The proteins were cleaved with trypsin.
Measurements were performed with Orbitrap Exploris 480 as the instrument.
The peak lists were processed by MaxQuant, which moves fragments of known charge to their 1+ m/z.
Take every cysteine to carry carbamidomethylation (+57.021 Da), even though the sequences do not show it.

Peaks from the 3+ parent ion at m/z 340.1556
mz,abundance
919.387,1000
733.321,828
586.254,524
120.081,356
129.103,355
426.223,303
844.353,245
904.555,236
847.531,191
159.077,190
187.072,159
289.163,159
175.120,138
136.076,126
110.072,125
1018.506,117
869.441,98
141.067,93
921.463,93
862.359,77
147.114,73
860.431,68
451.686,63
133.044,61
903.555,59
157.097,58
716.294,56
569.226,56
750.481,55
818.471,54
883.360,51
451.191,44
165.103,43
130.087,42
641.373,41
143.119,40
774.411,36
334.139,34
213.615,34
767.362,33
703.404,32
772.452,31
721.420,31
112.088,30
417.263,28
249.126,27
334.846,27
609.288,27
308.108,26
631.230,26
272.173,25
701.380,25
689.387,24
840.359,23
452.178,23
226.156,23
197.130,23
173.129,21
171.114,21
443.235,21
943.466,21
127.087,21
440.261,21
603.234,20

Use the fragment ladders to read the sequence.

The precursor ion (m/z 340.1556, charge 3+) has a neutral mass of 1017.445 Da.

y series (read from the C-terminus; start 19.018, water plus a proton):
y1 175.120: +156.102 = R
y2 289.163: +114.043 = N
y3 426.223: +137.060 = H
y4 586.254: +160.031 = C(+57.02)
y5 733.321: +147.067 = F
y6 862.359: +129.038 = E
y7 919.387: +57.028 = G
Mass difference, last y ion to MH+: 99.07 = V

The sequence assigned to this spectrum is VGEFCHNR, and its computed mass is 1017.445 Da.

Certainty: 99%
Fragment matches:
110.072: imm. H
112.088: imm. R-NH3
120.081: imm. F
129.103: a2
133.044: imm. C(cam)
157.097: b2
159.077: GE-CO internal
175.120: y1
187.072: GE internal
213.615: y3(2+)
289.163: y2
308.108: FC internal
334.139: GEF internal
426.223: y3
451.191: y7-H2O(2+)
451.686: y7-NH3(2+)
569.226: y4-NH3
586.254: y4
716.294: y5-NH3
733.321: y5
862.359: y6
919.387: y7